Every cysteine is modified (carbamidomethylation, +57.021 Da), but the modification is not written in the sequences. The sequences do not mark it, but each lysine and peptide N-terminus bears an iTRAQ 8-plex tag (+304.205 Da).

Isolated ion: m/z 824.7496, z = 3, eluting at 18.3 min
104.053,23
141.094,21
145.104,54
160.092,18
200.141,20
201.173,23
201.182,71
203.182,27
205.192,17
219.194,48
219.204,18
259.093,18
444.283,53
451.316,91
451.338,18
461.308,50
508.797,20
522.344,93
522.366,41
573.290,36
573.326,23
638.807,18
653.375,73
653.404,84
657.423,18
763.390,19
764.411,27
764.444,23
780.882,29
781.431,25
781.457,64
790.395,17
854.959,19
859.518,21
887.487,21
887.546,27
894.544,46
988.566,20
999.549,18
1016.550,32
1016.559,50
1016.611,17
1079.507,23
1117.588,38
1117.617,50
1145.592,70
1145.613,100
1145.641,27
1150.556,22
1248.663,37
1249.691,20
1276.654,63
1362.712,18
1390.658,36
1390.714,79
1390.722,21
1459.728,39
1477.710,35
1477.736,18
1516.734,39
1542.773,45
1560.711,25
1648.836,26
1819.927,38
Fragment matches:
y1 +K 451.316
y2 +A 522.366
y3 +M 653.404
y4 +Q 781.457
y5 +L 894.544
b1 +R 461.308
b3 +PV 657.423
b5 +TE 887.546
b5(2+) 444.283
b6 +E 1016.559
b6(2+) 508.797
b7 +E 1145.613
b7(2+) 573.326
b8 +M 1276.654
b8(2+) 638.807
b9 +N 1390.714
b10 +S 1477.736
b13 +TLQ 1819.927
y4-17 764.444
b6-17 999.549
b10-18 1459.728
b11-18 1560.711
b11-18(2+) 780.882
a6 988.566
a7 1117.617
a8 1248.663
a9 1362.712
EE internal 259.093
imm M 104.053
Interpretation: RPVTEEEMNSTLQMAK, 99%
Bonds covered: 13 of 15; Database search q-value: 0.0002; Protein: B3 domain-containing protein (Ahy_B06g086045, A0A444YWI1); Position in protein: 540-555; Protein's organism: Arachis hypogaea; Precursor neutral mass: 2471.227 Da; Residues the ladder does not order: P2-V3, T4-E5

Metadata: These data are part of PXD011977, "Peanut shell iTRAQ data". Material from Arachis hypogaea was analysed. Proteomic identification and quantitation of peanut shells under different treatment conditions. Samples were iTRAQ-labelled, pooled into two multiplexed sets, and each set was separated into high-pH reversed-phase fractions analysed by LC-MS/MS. Conditions of this sample: run type: fraction series; material: shell; extract: high-pH reversed-phase peptide fraction; itraq channels: mixed treatment conditions. Digestion was done with trypsin. The instrument used was TripleTOF 5600.